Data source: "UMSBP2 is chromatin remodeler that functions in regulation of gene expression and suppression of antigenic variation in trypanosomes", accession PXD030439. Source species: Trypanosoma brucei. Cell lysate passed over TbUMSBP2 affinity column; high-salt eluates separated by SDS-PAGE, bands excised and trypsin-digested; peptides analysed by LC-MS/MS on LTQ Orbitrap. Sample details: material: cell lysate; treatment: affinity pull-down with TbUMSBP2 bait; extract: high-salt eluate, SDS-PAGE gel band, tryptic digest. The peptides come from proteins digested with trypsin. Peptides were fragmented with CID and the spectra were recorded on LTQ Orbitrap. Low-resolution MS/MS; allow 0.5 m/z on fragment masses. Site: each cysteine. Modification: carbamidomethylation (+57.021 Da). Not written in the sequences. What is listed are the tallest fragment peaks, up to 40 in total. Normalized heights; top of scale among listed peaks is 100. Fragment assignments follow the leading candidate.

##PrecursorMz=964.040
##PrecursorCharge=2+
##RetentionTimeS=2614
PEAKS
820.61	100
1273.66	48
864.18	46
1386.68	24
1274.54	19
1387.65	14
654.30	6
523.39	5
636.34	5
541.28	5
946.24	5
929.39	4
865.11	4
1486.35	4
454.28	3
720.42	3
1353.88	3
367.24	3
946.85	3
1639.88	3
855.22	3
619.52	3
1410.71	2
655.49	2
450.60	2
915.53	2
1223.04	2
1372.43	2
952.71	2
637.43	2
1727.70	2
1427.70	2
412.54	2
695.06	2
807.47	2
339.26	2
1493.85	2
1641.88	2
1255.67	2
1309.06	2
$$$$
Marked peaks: y5 = 619.52, y6 +T = 720.42, y11 = 1273.66, y12 +L = 1386.68, y15 +PGV = 1639.88, y15 2+ = 820.61, y16 2+ +S = 864.18, b6 = 541.28, b7 +L = 654.30, y8-NH3 = 929.39, y11-H2O = 1255.67, b4-H2O = 367.24, b6-H2O = 523.39, b7-H2O = 636.34, b7-H2O M+1 = 637.43, b7 M+1 = 655.49, y11 M+1 = 1274.54, y12 M+1 = 1387.65
Proposed peptides: {"TVSPGVLPTELLTTLEEK": "90%"}
PTMs: none | Chemical formula: C86H147N19O30 | Calculated monoisotopic mass: 1926.0561 Da | Protein: P21-C-terminal region-binding protein (Tb11.01.0790, Q384C3) | Protein positions: 193-210 | Precursor neutral mass: 1926.065 Da | Residues whose order the peaks leave open: T1-V2, P4-V6, P8-L12, T14-K18